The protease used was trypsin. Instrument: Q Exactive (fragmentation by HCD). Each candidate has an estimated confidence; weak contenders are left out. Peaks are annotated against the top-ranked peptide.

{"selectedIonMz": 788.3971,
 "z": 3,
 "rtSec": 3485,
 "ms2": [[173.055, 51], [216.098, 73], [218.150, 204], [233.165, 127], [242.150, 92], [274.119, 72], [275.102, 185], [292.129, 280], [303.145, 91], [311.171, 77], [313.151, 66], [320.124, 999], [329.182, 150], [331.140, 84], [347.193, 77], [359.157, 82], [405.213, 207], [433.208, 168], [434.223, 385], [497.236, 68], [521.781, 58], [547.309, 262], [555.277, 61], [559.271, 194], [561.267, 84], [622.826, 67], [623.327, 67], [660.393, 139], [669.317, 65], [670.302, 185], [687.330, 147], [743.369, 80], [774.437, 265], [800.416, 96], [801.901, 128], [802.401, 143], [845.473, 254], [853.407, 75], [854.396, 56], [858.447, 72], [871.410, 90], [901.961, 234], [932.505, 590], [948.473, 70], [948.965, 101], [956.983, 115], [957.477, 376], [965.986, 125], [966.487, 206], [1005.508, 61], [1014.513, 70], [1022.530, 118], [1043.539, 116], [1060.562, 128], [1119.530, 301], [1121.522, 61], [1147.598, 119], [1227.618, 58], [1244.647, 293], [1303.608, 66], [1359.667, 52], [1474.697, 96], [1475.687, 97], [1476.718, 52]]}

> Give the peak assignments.
y2 +AK 218.150
y3 +E 347.193
y4 +S 434.223
y5 +L 547.309
y6 +L 660.393
y7 +N 774.437
y8 +A 845.473
y9 +S 932.505
y10 +Q 1060.562
y11 +S 1147.598
y12 +P 1244.647
y12(2+) 622.826
y13 +D 1359.667
y14 +D 1474.697
y15(2+) +K 801.901
y16(2+) +L 858.447
y17(2+) +S 901.961
y18(2+) +Q 965.986
y19(2+) +I 1022.530
b2 +N(+0.98)G 173.055
b3 +F 320.124
b4 +I 433.208
b5 +Q 561.267
b10 1119.530
b12 +PS 1303.608
y3-H2O 329.182
y10-NH3 1043.539
y10-H2O(2+) 521.781
y12-NH3 1227.618
y18-NH3(2+) 957.477
b7-H2O 743.369
a3 292.129
a4 405.213
int. QS 216.098
int. IQ 242.150
int. PSQ 313.151
int. KDD 359.157
y12(2+) isotope 623.327
y15(2+) isotope 802.401
y18(2+) isotope 966.487

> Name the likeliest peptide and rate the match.
N(+0.98)GFIQSLKDDPSQSANLLSEAK
Confidence: 0.98

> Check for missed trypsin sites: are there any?
Uncut after K8; total 1.